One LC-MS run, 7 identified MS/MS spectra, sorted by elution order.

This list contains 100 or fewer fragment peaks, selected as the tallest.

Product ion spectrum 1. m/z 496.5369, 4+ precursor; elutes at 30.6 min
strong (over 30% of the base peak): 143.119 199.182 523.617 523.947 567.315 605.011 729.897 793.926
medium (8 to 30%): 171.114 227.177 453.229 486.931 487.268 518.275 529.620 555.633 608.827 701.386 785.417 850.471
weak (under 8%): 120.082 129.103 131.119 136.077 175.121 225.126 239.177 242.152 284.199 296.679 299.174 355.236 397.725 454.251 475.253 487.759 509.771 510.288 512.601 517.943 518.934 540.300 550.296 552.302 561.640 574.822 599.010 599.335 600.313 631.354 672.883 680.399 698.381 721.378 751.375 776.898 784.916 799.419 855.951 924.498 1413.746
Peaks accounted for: imm. F = 120.082, a2+ = 143.119, b2+ = 171.114, y1+ = 175.121, II-CO internal = 199.182, II internal = 227.177, IQ internal = 242.152, b3+ = 284.199, IQG internal = 299.174, IIQ internal = 355.236, y6++ = 397.725, y3+ = 453.229, y12+++ = 486.931, y12+++ isotope = 487.268, y13+++ = 529.620, y8++ = 540.300, y4+ = 552.302, y14+++ = 567.315, y9-NH3++ = 600.313, y15+++ = 605.011, y9++ = 608.827, y5+ = 680.399, y11++ = 701.386, y12-NH3++ = 721.378, y12++ = 729.897, y13-H2O++ = 784.916, y13-NH3++ = 785.417, y13++ = 793.926, y14++ = 850.471
Suggested sequence: GIIIQGGKHRENKVFMR (0.99)
PTMs: none
Backbone bonds with an ion: 12 of 16
Observed mass: 1982.118 Da

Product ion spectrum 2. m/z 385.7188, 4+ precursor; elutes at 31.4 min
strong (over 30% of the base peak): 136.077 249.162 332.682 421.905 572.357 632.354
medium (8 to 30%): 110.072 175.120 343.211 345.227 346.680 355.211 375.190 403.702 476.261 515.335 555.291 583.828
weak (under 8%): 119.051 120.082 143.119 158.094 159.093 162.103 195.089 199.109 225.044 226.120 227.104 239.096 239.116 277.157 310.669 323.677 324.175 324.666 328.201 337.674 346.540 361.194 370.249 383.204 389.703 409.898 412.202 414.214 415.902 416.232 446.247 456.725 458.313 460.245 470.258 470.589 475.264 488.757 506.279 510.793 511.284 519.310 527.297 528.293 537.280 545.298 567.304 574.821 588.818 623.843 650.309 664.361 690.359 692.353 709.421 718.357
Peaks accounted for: imm. H = 110.072, imm. Y = 136.077, y1-NH3+ = 158.094, y1+ = 175.120, HG internal = 195.089, PE-CO internal = 199.109, PE internal = 227.104, TH internal = 239.116, a2+ = 249.162, b2+ = 277.157, y3-NH3+ = 328.201, y3+ = 345.227, y10+++ = 346.540, y7++ = 355.211, PER internal = 383.204, y12+++ = 421.905, y4+ = 458.313, y13+++ = 476.261, y10-NH3++ = 510.793, y5+ = 515.335, y10++ = 519.310, PERAT internal = 555.291, y6+ = 572.357, y11-H2O++ = 574.821, y11++ = 583.828, y12-NH3++ = 623.843, y12++ = 632.354, PERATH internal = 692.353, y7+ = 709.421
Suggested sequence: IYPERATHGGLGLR (0.99)
PTMs: none
Backbone bonds with an ion: 10 of 13
Observed mass: 1538.846 Da

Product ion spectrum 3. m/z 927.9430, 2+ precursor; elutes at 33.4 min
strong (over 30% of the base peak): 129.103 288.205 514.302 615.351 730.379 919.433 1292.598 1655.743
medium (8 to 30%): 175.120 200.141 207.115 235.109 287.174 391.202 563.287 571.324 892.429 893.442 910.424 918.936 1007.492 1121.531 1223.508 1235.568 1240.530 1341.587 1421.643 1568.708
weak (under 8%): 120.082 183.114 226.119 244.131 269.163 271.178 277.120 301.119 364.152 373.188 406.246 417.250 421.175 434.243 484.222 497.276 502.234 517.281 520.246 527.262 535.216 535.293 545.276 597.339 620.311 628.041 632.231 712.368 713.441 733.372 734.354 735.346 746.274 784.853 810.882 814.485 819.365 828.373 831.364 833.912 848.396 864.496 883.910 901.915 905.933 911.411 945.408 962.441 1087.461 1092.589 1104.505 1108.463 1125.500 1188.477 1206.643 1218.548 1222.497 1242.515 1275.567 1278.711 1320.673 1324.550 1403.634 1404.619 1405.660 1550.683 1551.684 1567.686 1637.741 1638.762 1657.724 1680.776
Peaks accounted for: imm. F = 120.082, y1+ = 175.120, b2-NH3+ = 183.114, b2+ = 200.141, SF-CO internal = 207.115, SF internal = 235.109, b3-H2O+ = 269.163, y2-NH3+ = 271.178, FE internal = 277.120, b3+ = 287.174, y2+ = 288.205, EGN internal = 301.119, SFE internal = 364.152, a4+ = 406.246, y3+ = 417.250, SFEG internal = 421.175, b4+ = 434.243, y4-NH3+ = 497.276, y4+ = 514.302, a5+ = 535.293, b5-H2O+ = 545.276, b5+ = 563.287, y5-H2O+ = 597.339, y5+ = 615.351, b6+ = 620.311, y6-H2O+ = 712.368, y6+ = 730.379, b7+ = 734.354, y13++ = 784.853, y14-H2O++ = 819.365, y14++ = 828.373, b8-NH3+ = 831.364, b8+ = 848.396, y15-NH3++ = 883.910, y15++ = 892.429, y7+ = 893.442, precursor-H2O++ = 918.936, precursor-NH3++ = 919.433, b9-NH3+ = 945.408, b9+ = 962.441, y8+ = 1007.492, y9-NH3+ = 1104.505, y9+ = 1121.531, b10+ = 1125.500, y10-NH3+ = 1218.548, b11-NH3+ = 1223.508, y10+ = 1235.568, b11+ = 1240.530, y11-NH3+ = 1275.567, y11+ = 1292.598, b12-NH3+ = 1324.550, b12+ = 1341.587, y12-H2O+ = 1403.634, y12-NH3+ = 1404.619, y12+ = 1421.643, y13-NH3+ = 1551.684, b14+ = 1567.686, y13+ = 1568.708, y14-H2O+ = 1637.741, y14+ = 1655.743, b15+ = 1680.776
Suggested sequence: AKSFEGNNNYDTPELR (0.99)
PTMs: none
Backbone bonds with an ion: 15 of 15
Observed mass: 1853.871 Da

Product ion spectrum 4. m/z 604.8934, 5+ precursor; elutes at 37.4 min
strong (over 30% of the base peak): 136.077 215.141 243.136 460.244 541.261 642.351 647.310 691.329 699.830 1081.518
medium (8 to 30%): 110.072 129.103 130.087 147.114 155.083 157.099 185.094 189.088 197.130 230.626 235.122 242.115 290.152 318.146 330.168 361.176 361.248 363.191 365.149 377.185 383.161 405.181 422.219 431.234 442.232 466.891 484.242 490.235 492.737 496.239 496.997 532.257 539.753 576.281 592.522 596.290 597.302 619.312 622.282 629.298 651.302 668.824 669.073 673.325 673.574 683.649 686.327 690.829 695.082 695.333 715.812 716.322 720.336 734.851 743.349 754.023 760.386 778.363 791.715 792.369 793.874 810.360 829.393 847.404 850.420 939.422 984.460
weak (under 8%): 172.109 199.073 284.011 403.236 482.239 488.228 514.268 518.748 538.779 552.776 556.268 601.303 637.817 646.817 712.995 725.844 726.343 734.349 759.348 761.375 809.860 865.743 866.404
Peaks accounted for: imm. H = 110.072, y1-H2O+ = 129.103, y1-NH3+ = 130.087, imm. Y = 136.077, y1+ = 147.114, y4++ = 230.626, SPG internal = 242.115, y5-H2O++ = 290.152, PGY internal = 318.146, DTI internal = 330.168, y9+++ = 361.176, y3+ = 363.191, SPGY internal = 405.181, PGYL internal = 431.234, y4-H2O+ = 442.232, y4+ = 460.244, y12+++ = 466.891, y8++ = 492.737, y9-H2O++ = 532.257, y9++ = 541.261, y5+ = 597.302, PGYLTS internal = 619.312, PHSYH internal = 622.282, y11++ = 651.302, y12-H2O++ = 690.829, y12-NH3++ = 691.329, y12++ = 699.830, y13-H2O++ = 734.349, y13++ = 743.349, y14++ = 793.874, y7-H2O+ = 829.393, y7+ = 847.404, y15++ = 850.420, y8+ = 984.460, y9+ = 1081.518
Suggested sequence: C(+57.02)GDTIKIESPGYLTSPGYPHSYHPSEK (0.90)
PTMs: carbamidomethylation on C1
Backbone bonds with an ion: 12 of 26
Observed mass: 3019.431 Da

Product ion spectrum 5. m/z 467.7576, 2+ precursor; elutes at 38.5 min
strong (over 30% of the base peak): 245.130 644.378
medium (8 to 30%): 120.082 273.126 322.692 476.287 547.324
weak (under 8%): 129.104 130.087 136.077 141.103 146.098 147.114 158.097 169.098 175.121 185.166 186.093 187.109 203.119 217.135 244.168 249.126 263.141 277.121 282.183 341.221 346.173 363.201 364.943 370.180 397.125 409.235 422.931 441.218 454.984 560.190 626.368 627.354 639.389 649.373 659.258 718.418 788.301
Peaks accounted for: imm. F = 120.082, PA-CO internal = 141.103, PA internal = 169.098, y1+ = 175.121, FP-CO internal = 217.135, FP internal = 245.130, a2+ = 263.141, b2-H2O+ = 273.126, PAL internal = 282.183, y6++ = 322.692, y3-NH3+ = 346.173, y3+ = 363.201, b3-H2O+ = 370.180, b4-H2O+ = 441.218, y4+ = 476.287, y5+ = 547.324, y6-H2O+ = 626.368, y6-NH3+ = 627.354, y6+ = 644.378
Suggested sequence: (+42.01)-TFPALSTR (0.99)
PTMs: acetylation on the N-terminus
Backbone bonds with an ion: 5 of 7
Observed mass: 933.501 Da

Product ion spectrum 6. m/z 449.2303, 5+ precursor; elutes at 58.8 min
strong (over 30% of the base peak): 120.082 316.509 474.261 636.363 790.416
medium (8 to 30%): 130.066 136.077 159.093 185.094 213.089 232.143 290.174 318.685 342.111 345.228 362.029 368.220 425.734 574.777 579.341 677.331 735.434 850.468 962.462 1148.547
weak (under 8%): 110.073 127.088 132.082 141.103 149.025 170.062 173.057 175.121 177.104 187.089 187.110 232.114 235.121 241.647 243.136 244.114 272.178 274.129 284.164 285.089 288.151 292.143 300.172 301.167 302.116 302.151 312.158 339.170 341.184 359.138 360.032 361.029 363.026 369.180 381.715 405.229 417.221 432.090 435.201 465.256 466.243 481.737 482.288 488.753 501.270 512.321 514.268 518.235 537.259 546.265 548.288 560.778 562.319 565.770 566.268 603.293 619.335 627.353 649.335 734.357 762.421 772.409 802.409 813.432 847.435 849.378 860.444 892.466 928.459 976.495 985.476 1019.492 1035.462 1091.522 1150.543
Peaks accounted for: imm. H = 110.073, imm. F = 120.082, imm. Y = 136.077, imm. W = 159.093, DG internal = 173.057, y1+ = 175.121, PD-CO internal = 185.094, PD internal = 213.089, y2+ = 232.143, PH internal = 235.121, y4++ = 241.647, LE internal = 243.136, IW-CO internal = 272.178, y5++ = 290.174, GPH internal = 292.143, IW internal = 300.172, WD internal = 302.116, GFP internal = 302.151, PDV internal = 312.158, y9+++ = 316.509, y6++ = 318.685, b5++ = 339.170, y3+ = 345.228, WDG internal = 359.138, y7++ = 368.220, PDVG internal = 369.180, GPHI internal = 405.229, y8-NH3++ = 417.221, y8++ = 425.734, b3+ = 435.201, y4-NH3+ = 465.256, y9++ = 474.261, y4+ = 482.288, b7++ = 488.753, RLEI internal = 512.321, DRLE internal = 514.268, b8-H2O++ = 537.259, b8++ = 546.265, b4+ = 548.288, y5-NH3+ = 562.319, b9-H2O++ = 565.770, b9-NH3++ = 566.268, b9++ = 574.777, y5+ = 579.341, PDVGPH internal = 603.293, y6-NH3+ = 619.335, y6+ = 636.363, a5+ = 649.335, b5+ = 677.331, y7+ = 735.434, a6+ = 762.421, b6-H2O+ = 772.409, b6+ = 790.416, y8+ = 850.468, b7+ = 976.495, b8+ = 1091.522, b9+ = 1148.547
Suggested sequence: YDRLEIWDGFPDVGPHIGR (0.99)
PTMs: none
Backbone bonds with an ion: 16 of 18
Observed mass: 2241.115 Da

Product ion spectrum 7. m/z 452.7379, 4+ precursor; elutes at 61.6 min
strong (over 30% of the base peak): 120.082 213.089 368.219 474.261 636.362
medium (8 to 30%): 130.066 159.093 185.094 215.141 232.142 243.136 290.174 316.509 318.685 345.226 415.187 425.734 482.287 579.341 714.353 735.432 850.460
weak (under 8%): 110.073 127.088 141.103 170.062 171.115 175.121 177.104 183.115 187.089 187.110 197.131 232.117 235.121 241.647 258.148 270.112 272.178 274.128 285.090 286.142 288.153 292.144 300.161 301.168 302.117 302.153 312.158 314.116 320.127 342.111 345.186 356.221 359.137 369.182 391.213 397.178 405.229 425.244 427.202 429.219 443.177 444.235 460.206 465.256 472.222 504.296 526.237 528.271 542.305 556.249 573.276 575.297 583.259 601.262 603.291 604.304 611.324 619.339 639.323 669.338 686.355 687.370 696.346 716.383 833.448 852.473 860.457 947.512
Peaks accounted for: imm. H = 110.073, imm. F = 120.082, imm. W = 159.093, IG internal = 171.115, y1+ = 175.121, PD-CO internal = 185.094, PD internal = 213.089, a2+ = 215.141, y2+ = 232.142, PH internal = 235.121, y4++ = 241.647, b2+ = 243.136, y5++ = 290.174, GPH internal = 292.144, WD internal = 302.117, GFP internal = 302.153, PDV internal = 312.158, y9+++ = 316.509, y6++ = 318.685, DGF internal = 320.127, y3+ = 345.226, b3+ = 356.221, WDG internal = 359.137, y7++ = 368.219, PDVG internal = 369.182, VGPH internal = 391.213, GPHI internal = 405.229, y8++ = 425.734, EIW internal = 429.219, y4-NH3+ = 465.256, IWDG internal = 472.222, y9++ = 474.261, y4+ = 482.287, b4+ = 542.305, y5+ = 579.341, PDVGPH internal = 603.291, y6-NH3+ = 619.339, y6+ = 636.362, b5-H2O+ = 639.323, a6+ = 686.355, b6-H2O+ = 696.346, b6+ = 714.353, y7+ = 735.432, y8+ = 850.460, y9+ = 947.512
Suggested sequence: LEIWDGFPDVGPHIGR (0.99)
PTMs: none
Backbone bonds with an ion: 13 of 15
Observed mass: 1806.922 Da

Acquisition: Species sampled: Homo sapiens. Proteins were digested with trypsin. Fragmentation was done with HCD.